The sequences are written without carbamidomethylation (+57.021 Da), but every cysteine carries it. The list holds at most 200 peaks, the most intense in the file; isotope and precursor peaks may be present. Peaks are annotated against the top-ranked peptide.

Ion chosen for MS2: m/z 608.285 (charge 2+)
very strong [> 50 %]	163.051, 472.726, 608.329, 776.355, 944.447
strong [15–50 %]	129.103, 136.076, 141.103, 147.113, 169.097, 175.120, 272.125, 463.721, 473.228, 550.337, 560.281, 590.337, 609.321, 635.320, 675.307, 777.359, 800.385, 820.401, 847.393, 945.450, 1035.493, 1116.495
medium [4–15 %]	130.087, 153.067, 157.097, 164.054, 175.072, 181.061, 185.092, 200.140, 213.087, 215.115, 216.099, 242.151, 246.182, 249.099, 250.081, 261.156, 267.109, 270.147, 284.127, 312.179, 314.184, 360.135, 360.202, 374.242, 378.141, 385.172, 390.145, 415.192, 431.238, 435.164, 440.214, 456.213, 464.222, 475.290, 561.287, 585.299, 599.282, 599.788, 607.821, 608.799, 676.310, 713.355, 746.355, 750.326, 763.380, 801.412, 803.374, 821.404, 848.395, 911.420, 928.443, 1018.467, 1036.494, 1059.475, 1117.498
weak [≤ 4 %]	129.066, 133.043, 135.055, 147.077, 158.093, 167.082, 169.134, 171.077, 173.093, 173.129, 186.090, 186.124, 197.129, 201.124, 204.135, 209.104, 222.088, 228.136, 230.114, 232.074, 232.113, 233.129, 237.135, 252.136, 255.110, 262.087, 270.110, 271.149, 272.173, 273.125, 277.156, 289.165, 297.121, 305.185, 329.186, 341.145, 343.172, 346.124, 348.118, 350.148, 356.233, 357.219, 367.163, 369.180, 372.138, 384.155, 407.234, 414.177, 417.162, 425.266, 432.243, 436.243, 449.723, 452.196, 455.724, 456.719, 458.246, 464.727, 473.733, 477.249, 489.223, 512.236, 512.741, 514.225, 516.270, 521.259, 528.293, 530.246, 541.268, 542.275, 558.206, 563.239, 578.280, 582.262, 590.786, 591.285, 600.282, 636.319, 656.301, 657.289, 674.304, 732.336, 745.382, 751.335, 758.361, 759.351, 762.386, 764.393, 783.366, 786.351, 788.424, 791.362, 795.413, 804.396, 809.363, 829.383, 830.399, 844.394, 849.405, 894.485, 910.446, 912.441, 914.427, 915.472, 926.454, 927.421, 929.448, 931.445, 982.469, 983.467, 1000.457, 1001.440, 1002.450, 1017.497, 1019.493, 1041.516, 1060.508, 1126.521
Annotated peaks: 129.10 -> a2, 141.10 -> int. PA-CO, 157.10 -> b2, 158.09 -> y1-NH3, 169.10 -> int. PA, 173.09 -> int. AT, 175.12 -> y1, 185.09 -> int. DP-CO, 186.09 -> int. AN, 213.09 -> int. DP, 252.14 -> int. PAT-H2O, 270.11 -> int. GDP, 270.15 -> int. PAT, 271.15 -> int. PAT 13C, 272.13 -> b3, 284.13 -> int. DPA, 289.17 -> y2, 341.15 -> int. GDPA, 343.17 -> y3-NH3, 346.12 -> int. TDE, 360.20 -> y3, 369.18 -> b4, 385.17 -> int. DPAT, 415.19 -> y8-H2O^2, 417.16 -> int. ATDE, 431.24 -> y4, 432.24 -> y4 13C, 440.21 -> b5, 463.72 -> y9-H2O^2, 464.22 -> y9-H2O^2 13C, 464.73 -> y9-H2O^2 13C2, 472.73 -> y9^2, 473.23 -> y9^2 13C, 473.73 -> y9^2 13C2, 530.25 -> y10^2, 541.27 -> b6, 542.28 -> y5-H2O, 560.28 -> y5, 561.29 -> y5 13C, 599.28 -> prec-H2O^2, 599.79 -> prec-H2O^2 13C, 675.31 -> y6, 676.31 -> y6 13C, 776.36 -> y7, 777.36 -> y7 13C, 829.38 -> y8-H2O, 847.39 -> y8, 848.40 -> y8 13C, 849.41 -> y8 13C2, 944.45 -> y9, 945.45 -> y9 13C, 1059.48 -> y10, 1116.50 -> y11, 1117.50 -> y11 13C
ID: VGDPATDEAANR
ID confidence: 99%
Mods: none | Chemical formula: C48H78N16O21 | Calculated monoisotopic mass: 1214.5527 Da | Intensity explained: 45% | Backbone bonds with an ion: 11 of 11 | Precursor neutral mass: 1214.555 Da

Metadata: The sample is from Bombyx mori. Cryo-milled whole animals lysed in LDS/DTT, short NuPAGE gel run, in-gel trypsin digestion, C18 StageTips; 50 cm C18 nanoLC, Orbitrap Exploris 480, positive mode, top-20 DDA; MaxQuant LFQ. Sample conditions: material: whole animal; time: pupa, day 3 post-pupation; stage: pupa. Enzymatic digestion was performed using trypsin. Measured on Orbitrap Exploris 480 (HCD).